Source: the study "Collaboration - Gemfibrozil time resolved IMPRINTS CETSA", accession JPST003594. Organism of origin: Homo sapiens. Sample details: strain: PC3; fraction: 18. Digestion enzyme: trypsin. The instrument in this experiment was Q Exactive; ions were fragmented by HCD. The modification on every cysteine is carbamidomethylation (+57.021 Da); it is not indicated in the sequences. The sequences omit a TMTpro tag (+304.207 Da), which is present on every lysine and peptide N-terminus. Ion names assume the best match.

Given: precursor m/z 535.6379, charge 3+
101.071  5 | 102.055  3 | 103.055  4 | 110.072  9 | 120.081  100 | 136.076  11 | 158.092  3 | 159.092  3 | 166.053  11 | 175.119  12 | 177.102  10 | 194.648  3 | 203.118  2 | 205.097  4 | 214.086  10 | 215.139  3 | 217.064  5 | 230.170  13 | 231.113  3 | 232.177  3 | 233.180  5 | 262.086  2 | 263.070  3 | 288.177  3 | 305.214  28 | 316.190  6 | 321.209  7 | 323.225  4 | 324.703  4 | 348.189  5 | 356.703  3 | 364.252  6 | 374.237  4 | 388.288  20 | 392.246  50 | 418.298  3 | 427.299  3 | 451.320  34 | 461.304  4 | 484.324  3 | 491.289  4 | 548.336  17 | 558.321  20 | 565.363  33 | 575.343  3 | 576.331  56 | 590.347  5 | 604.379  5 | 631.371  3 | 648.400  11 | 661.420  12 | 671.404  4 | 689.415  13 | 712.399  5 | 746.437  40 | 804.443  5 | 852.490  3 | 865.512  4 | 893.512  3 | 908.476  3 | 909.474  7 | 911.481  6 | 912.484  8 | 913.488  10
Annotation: 120.081 -> imm(F) | 576.331 -> b3 | 392.246 -> b1 | 746.437 -> b5 | 451.320 -> y1 | 565.363 -> y2 | 305.214 -> tag ion | 558.321 -> b3-H2O | 548.336 -> a3 | 689.415 -> b4 | 661.420 -> a4 | 648.400 -> y3-CH4SO | 177.102 -> internal GF-CO | 364.252 -> a1 | 348.189 -> y3-NH3++ | 712.399 -> y3 | 205.097 -> internal GF | 461.304 -> a2 | 324.703 -> y3-CH4SO++ | 865.512 -> a6 | 671.404 -> b4-H2O | 893.512 -> b6 | 852.490 -> y5-CH4SO | 356.703 -> y3++ | 262.086 -> internal M[+15.9949]N
Peptide matches:
#1 SPSIGFM[+15.9949]NK [0.99]
Modified residues: oxidation on M7 | Monoisotopic mass: 1603.8889 Da | Matched intensity: 68% | Backbone bonds with an ion: 7 of 8 | Source protein: Ubiquitin-conjugating enzyme E2 H (UBE2H, P62256) | Protein positions: 65-73 | Organism: Homo sapiens